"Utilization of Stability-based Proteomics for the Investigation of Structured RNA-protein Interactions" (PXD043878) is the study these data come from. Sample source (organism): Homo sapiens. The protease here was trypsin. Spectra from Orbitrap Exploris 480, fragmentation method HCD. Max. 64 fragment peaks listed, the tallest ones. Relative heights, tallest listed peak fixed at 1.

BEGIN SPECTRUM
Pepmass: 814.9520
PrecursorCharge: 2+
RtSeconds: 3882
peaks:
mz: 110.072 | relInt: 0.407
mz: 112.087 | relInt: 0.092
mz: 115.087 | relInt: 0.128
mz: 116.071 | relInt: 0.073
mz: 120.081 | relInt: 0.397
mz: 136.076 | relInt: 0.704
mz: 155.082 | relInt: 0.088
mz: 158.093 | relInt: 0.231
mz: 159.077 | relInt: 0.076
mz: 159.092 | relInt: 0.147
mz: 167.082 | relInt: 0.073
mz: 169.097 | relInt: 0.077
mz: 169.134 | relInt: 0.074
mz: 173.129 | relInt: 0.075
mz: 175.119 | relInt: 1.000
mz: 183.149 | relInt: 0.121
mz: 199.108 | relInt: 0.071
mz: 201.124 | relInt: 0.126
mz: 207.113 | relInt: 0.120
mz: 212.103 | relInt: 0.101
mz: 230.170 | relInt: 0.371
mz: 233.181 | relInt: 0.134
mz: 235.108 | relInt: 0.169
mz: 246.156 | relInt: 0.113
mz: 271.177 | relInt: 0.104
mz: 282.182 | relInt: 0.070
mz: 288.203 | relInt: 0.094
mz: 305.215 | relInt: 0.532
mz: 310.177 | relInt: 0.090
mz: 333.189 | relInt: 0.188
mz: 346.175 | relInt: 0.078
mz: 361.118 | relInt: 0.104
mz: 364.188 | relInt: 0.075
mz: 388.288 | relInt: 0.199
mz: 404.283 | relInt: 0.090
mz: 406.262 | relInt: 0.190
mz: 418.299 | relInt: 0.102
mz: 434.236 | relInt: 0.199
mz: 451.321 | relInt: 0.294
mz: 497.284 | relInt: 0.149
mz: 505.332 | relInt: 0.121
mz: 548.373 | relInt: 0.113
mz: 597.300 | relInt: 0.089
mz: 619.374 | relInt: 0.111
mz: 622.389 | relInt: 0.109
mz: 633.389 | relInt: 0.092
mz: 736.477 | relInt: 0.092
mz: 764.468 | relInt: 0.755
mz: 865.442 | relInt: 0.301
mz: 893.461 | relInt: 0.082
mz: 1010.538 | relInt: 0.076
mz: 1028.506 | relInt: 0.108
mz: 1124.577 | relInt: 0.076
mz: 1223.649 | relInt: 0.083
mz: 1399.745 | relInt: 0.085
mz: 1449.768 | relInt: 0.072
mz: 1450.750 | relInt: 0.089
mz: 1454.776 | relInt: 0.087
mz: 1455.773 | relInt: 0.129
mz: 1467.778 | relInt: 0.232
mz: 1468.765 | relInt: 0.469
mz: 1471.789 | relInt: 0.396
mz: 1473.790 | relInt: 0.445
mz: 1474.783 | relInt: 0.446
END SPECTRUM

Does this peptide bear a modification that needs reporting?
Affirmative: a TMTpro tag on the N-terminus.

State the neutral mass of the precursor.
From (m/z − 1.00728) × 2 we get 1627.889 Da.

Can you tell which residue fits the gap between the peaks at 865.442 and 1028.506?
The separation is 163.064, consistent with tyrosine (Y) at residue mass 163.063.

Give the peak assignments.
Imm-R-NH3 112.09; Imm-Y 136.08; y1-NH3 158.09; y1 175.12; y2-NH3 271.18; y2 288.20; cleaved tag 305.22; YLS-H2O internal 346.18; NMD internal 361.12; YLS internal 364.19; b1 406.26; b2 505.33; b3 619.37; y6 764.47; b5 865.44; y8 1010.54; b6 1028.51; y9 1124.58; y10 1223.65

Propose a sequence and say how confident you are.
(tmtpro)-TVNMDYLSLLR (0.99)

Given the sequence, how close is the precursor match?
Taking 814.9537 as the calculated m/z, the error equals -2.1 ppm.

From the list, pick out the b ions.
b1, b2, b3, b5 and b6.